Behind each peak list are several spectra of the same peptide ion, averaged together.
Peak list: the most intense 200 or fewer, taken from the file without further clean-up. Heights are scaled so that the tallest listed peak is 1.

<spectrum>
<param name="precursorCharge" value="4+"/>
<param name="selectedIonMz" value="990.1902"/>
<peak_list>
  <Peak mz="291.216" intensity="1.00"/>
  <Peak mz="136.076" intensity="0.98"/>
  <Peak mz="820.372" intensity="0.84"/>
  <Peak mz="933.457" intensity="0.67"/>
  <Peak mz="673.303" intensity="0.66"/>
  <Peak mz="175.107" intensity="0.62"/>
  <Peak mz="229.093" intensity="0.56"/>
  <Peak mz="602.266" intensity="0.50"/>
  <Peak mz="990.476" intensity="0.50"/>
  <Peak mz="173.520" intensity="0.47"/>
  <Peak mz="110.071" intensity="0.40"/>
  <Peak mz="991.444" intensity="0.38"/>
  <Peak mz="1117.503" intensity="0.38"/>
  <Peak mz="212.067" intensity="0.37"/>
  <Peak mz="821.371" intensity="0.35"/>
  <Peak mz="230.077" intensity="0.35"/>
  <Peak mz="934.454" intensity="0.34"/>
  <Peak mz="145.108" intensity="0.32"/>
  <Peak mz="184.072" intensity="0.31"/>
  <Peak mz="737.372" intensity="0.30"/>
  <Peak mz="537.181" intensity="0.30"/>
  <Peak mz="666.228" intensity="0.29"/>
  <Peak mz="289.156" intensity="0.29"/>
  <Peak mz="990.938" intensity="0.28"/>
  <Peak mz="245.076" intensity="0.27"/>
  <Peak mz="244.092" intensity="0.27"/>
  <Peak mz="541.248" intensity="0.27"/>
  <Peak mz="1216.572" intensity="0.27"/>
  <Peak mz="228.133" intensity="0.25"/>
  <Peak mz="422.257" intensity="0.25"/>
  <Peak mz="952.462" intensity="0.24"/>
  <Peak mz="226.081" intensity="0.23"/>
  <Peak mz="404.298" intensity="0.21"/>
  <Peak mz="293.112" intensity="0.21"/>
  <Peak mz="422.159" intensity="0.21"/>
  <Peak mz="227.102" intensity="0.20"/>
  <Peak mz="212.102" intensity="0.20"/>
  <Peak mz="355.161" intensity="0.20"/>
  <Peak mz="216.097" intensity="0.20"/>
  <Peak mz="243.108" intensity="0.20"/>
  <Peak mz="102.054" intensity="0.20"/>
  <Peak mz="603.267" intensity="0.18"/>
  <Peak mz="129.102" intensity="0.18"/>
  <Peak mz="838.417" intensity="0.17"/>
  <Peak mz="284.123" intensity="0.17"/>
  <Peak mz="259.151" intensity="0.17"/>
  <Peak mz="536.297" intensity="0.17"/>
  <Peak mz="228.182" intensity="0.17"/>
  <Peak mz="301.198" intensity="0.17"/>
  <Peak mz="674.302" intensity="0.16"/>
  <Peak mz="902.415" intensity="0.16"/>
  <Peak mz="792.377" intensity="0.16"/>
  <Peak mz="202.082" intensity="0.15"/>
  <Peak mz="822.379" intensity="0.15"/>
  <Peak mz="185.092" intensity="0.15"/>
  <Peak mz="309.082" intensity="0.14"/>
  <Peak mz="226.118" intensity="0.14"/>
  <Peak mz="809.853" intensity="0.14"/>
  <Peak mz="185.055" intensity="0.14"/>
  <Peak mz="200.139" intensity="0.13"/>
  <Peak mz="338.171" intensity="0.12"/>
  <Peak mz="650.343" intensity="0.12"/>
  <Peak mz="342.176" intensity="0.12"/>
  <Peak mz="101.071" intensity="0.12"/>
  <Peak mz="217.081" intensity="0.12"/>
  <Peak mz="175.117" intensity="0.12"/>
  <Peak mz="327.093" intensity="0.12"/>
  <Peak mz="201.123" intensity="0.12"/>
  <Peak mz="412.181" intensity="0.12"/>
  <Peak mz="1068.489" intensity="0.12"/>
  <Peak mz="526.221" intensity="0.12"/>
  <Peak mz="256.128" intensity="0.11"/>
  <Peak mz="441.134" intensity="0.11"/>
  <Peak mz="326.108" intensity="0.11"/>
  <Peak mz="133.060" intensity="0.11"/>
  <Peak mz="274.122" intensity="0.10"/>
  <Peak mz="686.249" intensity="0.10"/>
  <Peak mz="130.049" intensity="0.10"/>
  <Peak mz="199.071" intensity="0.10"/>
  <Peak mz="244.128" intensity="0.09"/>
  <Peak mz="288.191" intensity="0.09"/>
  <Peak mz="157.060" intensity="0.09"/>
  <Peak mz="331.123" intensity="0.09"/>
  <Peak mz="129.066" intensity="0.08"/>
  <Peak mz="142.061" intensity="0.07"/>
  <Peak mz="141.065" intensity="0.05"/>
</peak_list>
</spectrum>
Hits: {"(itraq4)-NNNDAFLGPEQNC(cam)IATIGSC(cam)NNNNNDNTSNNMK(itraq4)": "good"}
Mods: an iTRAQ 4-plex tag on the N-terminus, carbamidomethylation on C13, carbamidomethylation on C20 and an iTRAQ 4-plex tag on K33 | Theoretical neutral mass: 3956.7316 Da | Share of listed intensity explained: 38% | Backbone bonds with an ion: 13 of 32 | Order not shown by the fragments: N2-D4, G8-E10, Q11-D26
Peaks accounted for: 291.216: y1 | 820.372: b6 | 933.457: b7 | 673.303: b5 | 602.266: b4 | 821.371: b6 iso1 | 934.454: b7 iso1 | 145.108: whole tag | 737.372: y5 | 1216.572: b10 | 422.257: y2 | 952.462: y7 | 355.161: int(PEQ) | 102.054: immonium E | 603.267: b4 iso1 | 838.417: y6 | 284.123: int(GPE) | 259.151: b1 | 536.297: y3 | 674.302: b5 iso1 | 792.377: a6 | 822.379: b6 iso2 | 650.343: y4 | 101.071: immonium Q | 412.181: int(GPEQ) | 331.123: int(DNT)

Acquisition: The material is from Plasmodium falciparum. Fragmentation | HCD.